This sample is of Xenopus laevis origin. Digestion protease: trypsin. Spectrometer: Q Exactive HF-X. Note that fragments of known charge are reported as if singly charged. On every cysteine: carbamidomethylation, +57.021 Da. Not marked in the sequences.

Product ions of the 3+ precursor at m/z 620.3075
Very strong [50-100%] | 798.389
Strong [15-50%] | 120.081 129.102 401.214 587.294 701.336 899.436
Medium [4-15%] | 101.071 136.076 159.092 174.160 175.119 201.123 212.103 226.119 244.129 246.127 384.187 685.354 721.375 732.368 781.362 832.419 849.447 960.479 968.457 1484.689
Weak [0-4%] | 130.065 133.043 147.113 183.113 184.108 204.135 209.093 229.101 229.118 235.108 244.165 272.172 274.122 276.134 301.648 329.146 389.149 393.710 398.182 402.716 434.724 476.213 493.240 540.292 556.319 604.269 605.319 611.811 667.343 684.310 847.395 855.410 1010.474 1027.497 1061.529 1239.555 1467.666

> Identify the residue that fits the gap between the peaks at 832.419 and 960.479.
Between the peaks lies a gap of 128.060, matching glutamine (Q), for which the residue mass is 128.059.

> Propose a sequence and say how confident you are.
LDKPSGSFQTPNWPER 99%

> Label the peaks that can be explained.
101.071: imm(Q), 120.081: imm(F), 159.092: imm(W), 175.119: y1, 184.108: internal-PN-28, 201.123: a2, 212.103: internal-PN, 229.118: b2, 235.108: internal-SF, 244.129: internal-DK, 276.134: internal-FQ, 329.146: internal-PSGS, 384.187: y3-17, 398.182: internal-PNW, 401.214: y3, 476.213: internal-PSGSF, 587.294: y4, 604.269: internal-PSGSFQ, 667.343: b7-18, 684.310: y5-17, 685.354: b7, 701.336: y5, 781.362: y6-17, 798.389: y6, 832.419: b8, 899.436: y7, 960.479: b9, 1010.474: y8-17, 1027.497: y8, 1061.529: b10, 1484.689: y13-18

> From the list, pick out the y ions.
y1, y3, y4, y5, y6, y7 and y8.

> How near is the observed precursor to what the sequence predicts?
The m/z calculates to 620.3076, so the error is -0.2 ppm.

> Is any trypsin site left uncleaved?
Count: 0.

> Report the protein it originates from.
Procollagen C-endopeptidase enhancer 2 (pcolce2.L, A0A1L8GB12), residues 158 to 173 (shared; other genes: 3).